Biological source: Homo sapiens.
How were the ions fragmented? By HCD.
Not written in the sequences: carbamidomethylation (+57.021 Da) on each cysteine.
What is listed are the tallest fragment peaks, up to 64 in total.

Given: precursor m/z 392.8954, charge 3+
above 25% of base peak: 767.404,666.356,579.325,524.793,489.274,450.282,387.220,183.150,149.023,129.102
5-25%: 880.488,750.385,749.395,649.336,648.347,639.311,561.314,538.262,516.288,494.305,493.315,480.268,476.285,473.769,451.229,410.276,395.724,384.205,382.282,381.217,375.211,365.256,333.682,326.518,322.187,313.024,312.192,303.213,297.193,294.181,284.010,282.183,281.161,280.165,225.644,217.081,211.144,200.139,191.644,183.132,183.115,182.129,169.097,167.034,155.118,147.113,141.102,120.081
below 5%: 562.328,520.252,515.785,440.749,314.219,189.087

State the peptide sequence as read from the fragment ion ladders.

The 3+ precursor ion, m/z 392.8954, has neutral mass 1175.664 Da.

Beginning at water plus a proton (19.018), read the y ions from the C-terminus:
y1 147.113: +128.095 = K
y2 303.213: +156.100 = R
y3 450.282: +147.069 = F
y4 579.325: +129.043 = E
y5 666.356: +87.031 = S
y6 767.404: +101.048 = T
y7 880.488: +113.084 = L/I
What remains between the final y ion and the whole peptide (MH+)? 296.18 = a stretch that the mass alone does not identify

Start at 1.007 (a proton) and follow the b series from the N-terminus:
b2 200.139: +199.132 = a mass that would fit A + K
b3 297.193: +97.054 = P
b4 410.276: +113.083 = L/I

That gives <199.132>PLTSEFRK; these steps do not settle the rest. Mass does not tell L from I, so L stands for either.

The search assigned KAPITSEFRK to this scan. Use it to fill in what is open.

The gap of 199.132 is KA, calculated 199.132.
Peptide mass: 1175.666 Da (calculated).

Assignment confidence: 99%
Ions assigned: 147.113 y1 | 303.213 y2 | 450.282 y3 | 225.644 y3(2+) | 579.325 y4 | 666.356 y5 | 333.682 y5(2+) | 767.404 y6 | 384.205 y6(2+) | 880.488 y7 | 440.749 y7(2+) | 489.274 y8(2+) | 326.518 y8(3+) | 524.793 y9(2+) | 200.139 b2 | 297.193 b3 | 410.276 b4 | 515.785 b9(2+) | 129.102 y1-H2O | 561.314 y4-H2O | 281.161 y4-H2O(2+) | 648.347 y5-H2O | 649.336 y5-NH3 | 749.395 y6-H2O | 750.385 y6-NH3 | 480.268 y8-H2O(2+) | 182.129 b2-H2O | 183.115 b2-NH3 | 280.165 b3-NH3 | 493.315 b5-H2O | 382.282 a4 | 387.220 parent-NH3(3+) | 141.102 internal AP-CO | 169.097 internal AP | 183.150 internal PI-CO | 189.087 internal TS | 211.144 internal PI | 217.081 internal SE | 282.183 internal API | 294.181 internal PIT-H2O | 312.192 internal PIT | 520.252 internal SEFR | 120.081 immonium F | 516.288 b9(2+) isotope